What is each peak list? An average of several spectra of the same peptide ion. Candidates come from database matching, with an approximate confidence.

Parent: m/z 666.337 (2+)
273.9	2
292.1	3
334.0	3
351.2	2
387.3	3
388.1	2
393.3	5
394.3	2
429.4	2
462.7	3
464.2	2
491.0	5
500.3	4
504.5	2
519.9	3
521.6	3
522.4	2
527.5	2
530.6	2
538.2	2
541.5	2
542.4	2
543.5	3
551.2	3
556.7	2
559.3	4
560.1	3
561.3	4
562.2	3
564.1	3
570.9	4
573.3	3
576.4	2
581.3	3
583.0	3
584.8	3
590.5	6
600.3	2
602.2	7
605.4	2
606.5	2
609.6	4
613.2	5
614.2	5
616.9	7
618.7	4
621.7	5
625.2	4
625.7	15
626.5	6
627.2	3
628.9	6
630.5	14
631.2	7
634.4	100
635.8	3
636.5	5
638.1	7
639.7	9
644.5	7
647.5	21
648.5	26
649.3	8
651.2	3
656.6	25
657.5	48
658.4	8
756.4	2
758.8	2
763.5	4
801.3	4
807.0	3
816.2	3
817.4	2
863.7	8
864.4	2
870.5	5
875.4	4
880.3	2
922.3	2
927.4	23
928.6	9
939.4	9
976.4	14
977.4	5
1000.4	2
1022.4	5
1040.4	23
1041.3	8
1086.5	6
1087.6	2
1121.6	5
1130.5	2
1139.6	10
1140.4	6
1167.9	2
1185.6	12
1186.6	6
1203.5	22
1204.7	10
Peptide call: KYLGNM[Oxidation]SEFVK
Confidence: firm, 99%
Lower-ranked matches: none found
Modified residues: oxidation on M6 | Molecular formula: C60H94N14O18S | Calculated monoisotopic mass: 1330.6591 Da | Share of listed intensity explained: 29% | Bond coverage: 8 of 10 | Order taken from the database: M6-E8
Annotation: 292.1 b2 | 387.3 b3-H2O | 393.3 y3 | 394.3 y3 13C | 559.3 b5-NH3 | 576.4 b5 | 657.5 precursor-H2O^2 | 756.4 y6 | 870.5 y7 | 927.4 y8 | 928.6 y8 13C | 939.4 b8 | 1022.4 y9-H2O | 1040.4 y9 | 1041.3 y9 13C | 1086.5 b9 | 1087.6 b9 13C | 1185.6 b10 | 1203.5 y10 | 1204.7 y10 13C

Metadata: The biological source of the sample is Schizosaccharomyces pombe. Dissociation method: CID. Low-resolution MS/MS; allow 0.5 m/z on fragment masses.